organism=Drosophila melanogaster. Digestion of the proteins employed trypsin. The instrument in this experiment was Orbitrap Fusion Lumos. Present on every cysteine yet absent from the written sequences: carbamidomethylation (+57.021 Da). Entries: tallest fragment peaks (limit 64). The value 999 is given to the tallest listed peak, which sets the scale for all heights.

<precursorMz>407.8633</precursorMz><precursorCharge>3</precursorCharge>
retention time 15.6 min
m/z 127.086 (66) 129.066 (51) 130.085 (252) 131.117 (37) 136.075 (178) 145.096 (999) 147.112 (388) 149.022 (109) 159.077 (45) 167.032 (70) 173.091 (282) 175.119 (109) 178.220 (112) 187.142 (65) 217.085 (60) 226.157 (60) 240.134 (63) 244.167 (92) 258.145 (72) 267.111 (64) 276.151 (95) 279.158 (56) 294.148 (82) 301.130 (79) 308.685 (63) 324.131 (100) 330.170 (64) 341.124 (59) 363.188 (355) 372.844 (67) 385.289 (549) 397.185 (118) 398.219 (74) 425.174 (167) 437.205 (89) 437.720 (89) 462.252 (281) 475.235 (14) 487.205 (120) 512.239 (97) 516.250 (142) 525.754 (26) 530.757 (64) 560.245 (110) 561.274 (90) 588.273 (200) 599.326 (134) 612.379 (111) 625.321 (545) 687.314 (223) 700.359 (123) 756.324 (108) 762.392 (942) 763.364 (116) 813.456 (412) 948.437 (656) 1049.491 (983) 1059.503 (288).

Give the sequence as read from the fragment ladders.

Neutral precursor mass: 1220.568 Da, from m/z 407.8633 at charge 3+.

y ladder from the C-terminus, baseline water + proton = 19.018:
y1 147.112: +128.094 = K
y2 276.151: +129.039 = E
y3 363.188: +87.037 = S
y4 462.252: +99.064 = V
y5 625.321: +163.069 = Y
y6 762.392: +137.071 = H
y8 948.437: +186.045 = a gap consistent with A + D, or E + G
y9 1049.491: +101.054 = T
How far from the last y ion to MH+? 172.08 = a gap consistent with A + T

From these steps alone: (172.08 Da)T(186.045 Da)HYVSEK.

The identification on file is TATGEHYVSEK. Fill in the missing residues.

Gap 172.08 -> TA (172.085)
Gap 186.045 -> GE (186.064)
Peptide mass: 1220.567 Da (calculated).

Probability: 0.99
Annotated peaks: y1-NH3 = 130.085, imm Y = 136.075, a2 = 145.096, y1 = 147.112, internal TG = 159.077, b2 = 173.091, y2-H2O = 258.145, y2 = 276.151, internal HY = 301.130, internal GEH = 324.131, y3 = 363.188, internal TGEH = 425.174, y7-H2O²⁺ = 437.205, y4 = 462.252, y9-H2O²⁺ = 516.250, y5 = 625.321, y6 = 762.392, y8 = 948.437, y9 = 1049.491